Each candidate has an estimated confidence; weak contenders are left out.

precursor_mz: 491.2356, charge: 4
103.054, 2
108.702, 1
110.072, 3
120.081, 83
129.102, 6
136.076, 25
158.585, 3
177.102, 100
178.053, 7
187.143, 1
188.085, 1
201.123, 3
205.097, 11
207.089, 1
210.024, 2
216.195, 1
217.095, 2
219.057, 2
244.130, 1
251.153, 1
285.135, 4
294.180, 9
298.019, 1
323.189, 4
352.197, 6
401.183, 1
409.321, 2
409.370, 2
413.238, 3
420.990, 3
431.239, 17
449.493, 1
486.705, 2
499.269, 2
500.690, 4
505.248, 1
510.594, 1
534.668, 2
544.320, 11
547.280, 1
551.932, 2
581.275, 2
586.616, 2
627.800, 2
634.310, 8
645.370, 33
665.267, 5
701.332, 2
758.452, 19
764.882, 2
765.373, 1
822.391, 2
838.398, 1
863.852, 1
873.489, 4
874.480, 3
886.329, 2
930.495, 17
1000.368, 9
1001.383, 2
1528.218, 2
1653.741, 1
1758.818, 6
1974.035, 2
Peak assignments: y2 at 294.180, y3 at 431.239, y4 at 544.320, y5 at 645.370, y5^2+ at 323.189, y6 at 758.452, y7 at 873.489, y8 at 930.495, y9^2+ at 547.280, y12^2+ at 764.882, y13^2+ at 822.391, y14^3+ at 586.616, b2 at 205.097, y1-H2O at 129.102, a2 at 177.102, internal DK at 244.130, internal HF at 285.135, internal TIH at 352.197, internal TIHF at 499.269, imm. H at 110.072, imm. F at 120.081, imm. Y at 136.076
Putative IDs: {"GFNDKFC(+57.02)YGDITIHFK": 0.99}
Matched intensity: 78% | Backbone bonds with an ion: 11 of 15 | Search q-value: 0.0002 | Species: Homo sapiens | Precursor neutral mass: 1960.913 Da

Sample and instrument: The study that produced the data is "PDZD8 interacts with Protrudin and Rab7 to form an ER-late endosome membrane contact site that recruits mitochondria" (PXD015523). Source organism: Homo sapiens. The study identifies interaction partners of the ER protein PDZD8 and of Protrudin (ZFYVE27) to characterise an ER–late endosome membrane contact site. Endogenous proteins were immunoprecipitated from crosslinked HCT116 cells with anti-PDZD8 or anti-Protrudin antibodies, or without antibody as control, in three biological replicates each, and analysed by label-free mass spectrometry. Sample details: strain: HCT116; material: cells; treatment: DSP crosslinking; extract: immunoprecipitation, on-bead tryptic digest. Digestion enzyme: trypsin. The instrument was Q Exactive Plus. The peak lists were processed by MaxQuant, which moves fragments of known charge to their 1+ m/z.